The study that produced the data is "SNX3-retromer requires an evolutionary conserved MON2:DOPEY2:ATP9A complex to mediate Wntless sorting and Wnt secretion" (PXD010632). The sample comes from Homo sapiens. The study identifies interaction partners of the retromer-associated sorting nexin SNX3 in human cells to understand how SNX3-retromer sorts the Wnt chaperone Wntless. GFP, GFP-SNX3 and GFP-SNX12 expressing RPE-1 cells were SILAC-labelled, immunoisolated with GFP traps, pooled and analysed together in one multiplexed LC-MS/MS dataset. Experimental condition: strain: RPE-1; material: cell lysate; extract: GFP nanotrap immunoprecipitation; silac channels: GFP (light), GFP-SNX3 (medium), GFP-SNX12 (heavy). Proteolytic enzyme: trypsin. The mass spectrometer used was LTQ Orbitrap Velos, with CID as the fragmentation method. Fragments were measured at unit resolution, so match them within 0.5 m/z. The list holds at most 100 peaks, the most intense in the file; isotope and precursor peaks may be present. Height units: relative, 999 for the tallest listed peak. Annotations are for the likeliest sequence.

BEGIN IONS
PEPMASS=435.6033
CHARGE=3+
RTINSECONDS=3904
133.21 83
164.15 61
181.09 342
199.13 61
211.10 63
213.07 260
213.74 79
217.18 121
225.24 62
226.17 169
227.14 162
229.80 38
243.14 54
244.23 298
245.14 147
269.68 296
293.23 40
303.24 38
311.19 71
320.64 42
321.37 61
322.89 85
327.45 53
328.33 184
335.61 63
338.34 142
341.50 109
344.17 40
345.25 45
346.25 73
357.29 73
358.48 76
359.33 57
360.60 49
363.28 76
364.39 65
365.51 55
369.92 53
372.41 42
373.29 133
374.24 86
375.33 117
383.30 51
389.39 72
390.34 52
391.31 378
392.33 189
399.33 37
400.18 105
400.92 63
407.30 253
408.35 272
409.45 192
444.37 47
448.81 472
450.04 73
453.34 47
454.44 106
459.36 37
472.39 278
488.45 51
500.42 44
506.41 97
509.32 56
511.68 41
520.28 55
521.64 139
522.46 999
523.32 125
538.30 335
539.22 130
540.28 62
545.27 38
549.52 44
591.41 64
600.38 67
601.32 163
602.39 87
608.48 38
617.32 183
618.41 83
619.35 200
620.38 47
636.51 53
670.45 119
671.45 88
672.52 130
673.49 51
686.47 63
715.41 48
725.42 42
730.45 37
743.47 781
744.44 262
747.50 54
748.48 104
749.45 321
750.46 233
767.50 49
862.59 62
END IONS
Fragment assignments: 181.09 -> y1; 328.33 -> y2; 538.30 -> y4; 269.68 -> y4++; 670.45 -> y5; 400.18 -> y6++; 448.81 -> y7++; 522.46 -> y8++; 506.41 -> b4; 767.50 -> b6; 407.30 -> y3-H2O; 408.35 -> y3-NH3; 244.23 -> b2-H2O; 617.32 -> b5-H2O; 749.45 -> b6-H2O; 391.31 -> b3-H2O or y6-H2O++; 539.22 -> y4 iso1; 618.41 -> b5-H2O iso1
Rank 1: EK[+4.0251]FPEK[+4.0251]IPFR[+6.0201] [almost certain]
Modifications: a SILAC label on K2, a SILAC label on K6 and a heavy SILAC label on R10
Molecular formula: C56[13C]6H87[2H]8N15O15
Calculated monoisotopic mass: 1303.7836 Da
Precursor mass error: +3.5 ppm
Explained intensity: 39%
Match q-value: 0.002
Protein match: Serine/threonine-protein kinase mTOR (MTOR, P42345)
Position in protein: 2369-2378
Neutral mass: 1303.788 Da
Order taken from the database: E1-K2, I7-P8